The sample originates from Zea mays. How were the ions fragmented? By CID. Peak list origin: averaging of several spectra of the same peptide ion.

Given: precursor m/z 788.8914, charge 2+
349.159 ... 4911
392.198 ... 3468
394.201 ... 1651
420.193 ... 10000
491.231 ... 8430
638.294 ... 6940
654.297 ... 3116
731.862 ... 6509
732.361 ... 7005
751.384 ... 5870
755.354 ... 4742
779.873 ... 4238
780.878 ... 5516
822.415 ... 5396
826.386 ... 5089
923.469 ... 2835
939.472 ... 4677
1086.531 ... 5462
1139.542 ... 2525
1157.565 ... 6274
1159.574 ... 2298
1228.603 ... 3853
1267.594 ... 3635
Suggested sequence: GGPHAAFLATSQEYK
Certainty: 99%
Modified residues: none
Elemental formula: C71H105N19O22
Calculated mass: 1575.7682 Da
Bonds covered: 9 of 14
Stretches of unproven order: P3-H4, S11-E13, Y14-K15
Identified fragments: 654.297 (y5); 755.354 (y6); 826.386 (y7); 939.472 (y8); 1086.531 (y9); 1157.565 (y10); 1228.603 (y11); 731.862 (y13++); 349.159 (b4); 420.193 (b5); 491.231 (b6); 638.294 (b7); 751.384 (b8); 822.415 (b9); 923.469 (b10); 1267.594 (b13); 1139.542 (y10-H2O); 392.198 (a5); 779.873 (precursor-H2O++); 732.361 (y13++ isotope)